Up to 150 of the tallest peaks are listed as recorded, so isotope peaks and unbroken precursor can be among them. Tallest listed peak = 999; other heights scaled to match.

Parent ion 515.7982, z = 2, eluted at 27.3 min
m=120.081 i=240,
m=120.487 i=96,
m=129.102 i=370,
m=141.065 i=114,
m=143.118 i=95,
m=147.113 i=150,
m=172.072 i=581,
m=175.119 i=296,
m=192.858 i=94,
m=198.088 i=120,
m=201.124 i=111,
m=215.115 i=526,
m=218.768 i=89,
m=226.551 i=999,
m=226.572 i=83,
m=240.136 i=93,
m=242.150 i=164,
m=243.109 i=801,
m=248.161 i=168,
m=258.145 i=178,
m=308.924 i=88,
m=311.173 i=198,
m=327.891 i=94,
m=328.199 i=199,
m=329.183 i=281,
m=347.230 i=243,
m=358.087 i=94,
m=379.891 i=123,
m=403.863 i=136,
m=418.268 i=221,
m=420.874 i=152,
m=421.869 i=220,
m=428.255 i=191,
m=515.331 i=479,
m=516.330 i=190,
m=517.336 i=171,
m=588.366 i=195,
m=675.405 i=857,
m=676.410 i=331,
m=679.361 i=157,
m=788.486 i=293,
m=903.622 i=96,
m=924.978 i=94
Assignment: GGGAISAVAVTK
Est. probability: 99%
Chemical formula: C44H79N13O15; Share of listed intensity explained: 52%; Cleavages seen: 8 of 11; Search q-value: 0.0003; Precursor neutral mass: 1029.582 Da; Residues whose order the peaks leave open: A7-V8
Fragment ions: 147.113: y1; 248.161: y2; 347.230: y3; 418.268: y4; 588.366: y6; 675.405: y7; 788.486: y8; 172.072: b3; 243.109: b4; 129.102: y1-H2O; 215.115: a4; 240.136: int SAV-H2O; 242.150: int GAI; 258.145: int SAV; 329.183: int GAIS; 676.410: y7 iso1

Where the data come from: The sample originates from Fomitopsis pinicola. Proteins were proteolysed with trypsin. The mass spectrometer used for acquisition was Orbitrap Exploris 480.